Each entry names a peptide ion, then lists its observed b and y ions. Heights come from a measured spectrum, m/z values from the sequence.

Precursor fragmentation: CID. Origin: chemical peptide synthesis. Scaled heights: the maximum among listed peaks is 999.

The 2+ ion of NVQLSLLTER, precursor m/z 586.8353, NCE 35
175.119[20] "y1"
214.119[210] "b2"
304.162[110] "y2"
342.177[320] "b3"
405.209[480] "y3"
455.261[370] "b4"
480.280[360] "y8 2+"
518.293[370] "y4"
529.814[100] "y9 2+"
542.293[120] "b5"
631.377[250] "y5"
655.377[100] "b6"
718.409[769] "y6"
768.461[260] "b7"
831.493[589] "y7"
869.509[70] "b8"
959.552[999] "y8"
998.552[10] "b9"

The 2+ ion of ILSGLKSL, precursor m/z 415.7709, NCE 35
132.102[20] "y1"
219.134[30] "y2"
227.175[370] "b2"
302.687[40] "y6 2+"
314.207[40] "b3"
347.229[20] "y3"
350.224[30] "b7 2+"
359.229[80] "y7 2+"
460.313[10] "y4"
484.313[20] "b5"
517.334[60] "y5"
604.366[999] "y6"
612.408[20] "b6"
699.440[30] "b7"
717.451[40] "y7"

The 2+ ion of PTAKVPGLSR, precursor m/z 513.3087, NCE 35
175.119[30] "y1"
199.108[30] "b2"
249.158[100] "b5 2+"
262.151[10] "y2"
270.145[40] "b3"
375.235[20] "y3"
378.740[30] "y7 2+"
382.737[20] "b8 2+"
398.240[210] "b4"
414.259[110] "y8 2+"
432.257[30] "y4"
464.782[180] "y9 2+"
497.308[340] "b5"
529.309[999] "y5"
628.378[390] "y6"
756.473[150] "y7"
764.466[20] "b8"
827.510[160] "y8"
851.499[50] "b9"
928.557[20] "y9"

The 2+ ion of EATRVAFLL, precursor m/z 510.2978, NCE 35
201.087[20] "b2"
245.186[571] "y2"
388.208[122] "b7 2+"
392.254[449] "y3"
410.258[20] "y7 2+"
444.751[999] "b8 2+"
445.777[235] "y8 2+"
458.236[41] "b4"
463.292[71] "y4"
557.304[51] "b5"
562.360[31] "y5"
628.341[326] "b6"
718.461[41] "y6"
775.410[469] "b7"
819.509[51] "y7"
888.494[245] "b8"
890.546[20] "y8"

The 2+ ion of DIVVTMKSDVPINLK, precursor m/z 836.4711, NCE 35
260.197[28] "y2"
328.187[139] "b3"
374.240[55] "y3"
427.255[83] "b4"
443.256[55] "y8 2+"
528.303[139] "b5"
544.786[333] "b10 2+"
572.823[28] "y10 2+"
584.377[666] "y5"
593.313[55] "b11 2+"
623.347[139] "y11 2+"
649.855[55] "b12 2+"
659.343[55] "b6"
672.881[333] "y12 2+"
683.445[444] "y6"
706.876[55] "b13 2+"
722.416[222] "y13 2+"
763.418[111] "b14 2+"
778.958[999] "y14 2+"
787.438[55] "b7"
798.472[111] "y7"
874.470[139] "b8"
885.504[611] "y8"
989.497[333] "b9"
1013.599[389] "y9"
1088.566[416] "b10"
1144.639[222] "y10"
1245.687[389] "y11"
1298.702[166] "b12"
1344.755[111] "y12"
1412.745[111] "b13"
1525.829[194] "b14"

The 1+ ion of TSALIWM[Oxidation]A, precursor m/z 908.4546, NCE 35
373.208[50] "b4"
423.170[999] "y3"
486.292[160] "b5"
536.254[290] "y4"
649.338[150] "y5"
672.372[659] "b6"
720.375[240] "y6"
807.407[30] "y7"
819.407[839] "b7"

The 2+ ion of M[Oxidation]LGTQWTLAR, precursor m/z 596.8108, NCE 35
175.119[80] "y1"
246.156[250] "y2"
261.127[330] "b2"
318.148[210] "b3"
323.687[30] "y5 2+"
359.240[350] "y3"
387.716[60] "y6 2+"
419.196[220] "b4"
438.240[50] "y7 2+"
460.288[529] "y4"
466.751[110] "y8 2+"
523.293[70] "y9 2+"
547.254[430] "b5"
646.367[619] "y5"
733.334[120] "b6"
774.426[450] "y6"
834.381[100] "b7"
875.473[380] "y7"
932.495[999] "y8"
947.466[140] "b8"
1018.503[110] "b9"
1045.579[60] "y9"

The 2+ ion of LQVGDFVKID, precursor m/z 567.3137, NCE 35
242.150[430] "b2"
247.129[110] "y2"
341.218[180] "b3"
375.224[230] "y3"
398.240[40] "b4"
444.253[70] "b8 2+"
446.742[20] "y8 2+"
474.292[110] "y4"
500.795[310] "b9 2+"
510.772[120] "y9 2+"
513.267[100] "b5"
621.361[120] "y5"
660.335[90] "b6"
736.388[130] "y6"
759.404[290] "b7"
793.409[589] "y7"
887.499[380] "b8"
892.477[999] "y8"
1000.583[30] "b9"
1020.536[20] "y9"

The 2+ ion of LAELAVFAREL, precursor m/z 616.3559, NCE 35
185.128[30] "b2"
261.145[70] "y2"
314.171[110] "b3"
367.713[20] "y6 2+"
417.246[320] "y3"
427.255[120] "b4"
486.287[150] "b9 2+"
488.283[350] "y4"
498.292[280] "b5"
524.295[70] "y9 2+"
550.809[999] "b10 2+"
559.814[30] "y10 2+"
597.361[390] "b6"
635.351[789] "y5"
734.420[579] "y6"
744.429[240] "b7"
805.457[330] "y7"
815.466[240] "b8"
918.541[100] "y8"
971.567[500] "b9"
1047.583[60] "y9"
1100.610[230] "b10"
1118.620[10] "y10"

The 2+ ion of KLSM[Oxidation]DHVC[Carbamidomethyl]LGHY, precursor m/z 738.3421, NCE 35
319.140[122] "y2"
376.162[146] "y3"
489.246[97] "y4"
494.223[49] "b8 2+"
574.237[49] "y9 2+"
579.276[49] "b10 2+"
591.281[268] "b5"
617.753[244] "y10 2+"
647.805[999] "b11 2+"
649.276[341] "y5"
674.295[463] "y11 2+"
728.340[171] "b6"
748.345[73] "y6"
827.408[219] "b7"
885.404[390] "y7"
987.439[97] "b8"
1000.431[73] "y8"
1100.523[219] "b9"
1147.466[24] "y9"
1157.544[268] "b10"
1234.498[73] "y10"
1347.582[49] "y11"

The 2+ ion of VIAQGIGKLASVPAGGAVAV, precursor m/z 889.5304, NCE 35
473.272[10] "y6"
582.361[30] "b6"
639.382[20] "b7"
641.362[909] "y8"
710.420[20] "b16 2+"
740.430[80] "y9"
745.938[40] "b17 2+"
767.477[20] "b8"
783.454[20] "y18 2+"
795.472[60] "b18 2+"
827.462[100] "y10"
830.991[30] "b19 2+"
880.561[50] "b9"
951.599[130] "b10"
1011.583[20] "y12"
1038.631[90] "b11"
1137.699[999] "b12"
1139.678[40] "y13"
1196.700[40] "y14"
1305.789[30] "b14"

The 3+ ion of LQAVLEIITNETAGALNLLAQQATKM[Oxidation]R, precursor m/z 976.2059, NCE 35
313.187[40] "b3"
412.255[50] "b4"
525.340[50] "b5"
622.334[20] "y5"
645.353[10] "y11 2+"
654.382[70] "b6"
701.895[10] "y12 2+"
737.414[60] "y13 2+"
750.393[40] "y6"
765.925[80] "y14 2+"
767.466[160] "b7"
801.443[60] "y15 2+"
851.967[90] "y16 2+"
878.451[10] "y7"
880.550[100] "b8"
916.488[160] "y17 2+"
949.488[40] "y8"
1024.034[839] "y19 2+"
1062.572[30] "y9"
1080.576[999] "y20 2+"
1095.641[20] "b10"
1137.118[569] "y21 2+"
1175.656[30] "y10"
1201.639[629] "y22 2+"
1224.683[30] "b11"
1258.181[759] "y23 2+"
1289.699[20] "y11"
1307.715[230] "y24 2+"
1343.234[380] "y25 2+"
1396.768[10] "b13"
1402.783[10] "y12"

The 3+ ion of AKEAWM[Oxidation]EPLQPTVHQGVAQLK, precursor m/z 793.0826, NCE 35
260.197[42] "y2"
279.684[21] "y5 2+"
329.182[106] "b3"
388.255[42] "y3"
400.219[106] "b4"
440.754[149] "y8 2+"
459.293[149] "y4"
480.218[85] "b8 2+"
490.288[85] "y9 2+"
536.760[85] "b9 2+"
540.812[42] "y10 2+"
558.361[85] "y5"
586.298[213] "b5"
589.338[999] "y11 2+"
600.790[106] "b10 2+"
615.382[404] "y6"
649.316[64] "b11 2+"
653.367[64] "y12 2+"
699.840[128] "b12 2+"
709.909[106] "y13 2+"
733.334[170] "b6"
743.441[319] "y7"
749.374[340] "b13 2+"
758.436[999] "y14 2+"
817.903[234] "b14 2+"
822.957[149] "y15 2+"
862.376[298] "b7"
880.500[595] "y8"
881.933[468] "b15 2+"
896.475[425] "y16 2+"
910.443[64] "b16 2+"
959.429[106] "b8"
979.568[128] "y9"
989.514[489] "y17 2+"
995.496[234] "b18 2+"
1025.033[191] "y18 2+"
1059.526[361] "b19 2+"
1072.513[255] "b9"
1080.616[255] "y10"
1089.554[595] "y19 2+"
1116.068[170] "b20 2+"
1153.602[42] "y20 2+"
1177.669[829] "y11"
1200.572[446] "b10"
1305.727[42] "y12"
1398.672[21] "b12"
1497.741[64] "b13"
1515.864[21] "y14"

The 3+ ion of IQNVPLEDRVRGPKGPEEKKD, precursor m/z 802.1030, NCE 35
242.150[60] "b2"
262.140[45] "y2"
356.193[75] "b3"
390.235[45] "y3"
455.261[89] "b4"
519.277[30] "y4"
660.873[60] "b11 2+"
689.383[15] "b12 2+"
745.373[30] "y6"
748.421[149] "y13 2+"
830.468[30] "b15 2+"
878.995[15] "b16 2+"
909.468[209] "b8"
943.516[254] "b17 2+"
975.524[865] "y17 2+"
1008.037[522] "b18 2+"
1025.058[224] "y18 2+"
1065.569[30] "b9"
1072.085[999] "b19 2+"
1082.079[820] "y19 2+"
1084.563[45] "y10"
1146.109[45] "y20 2+"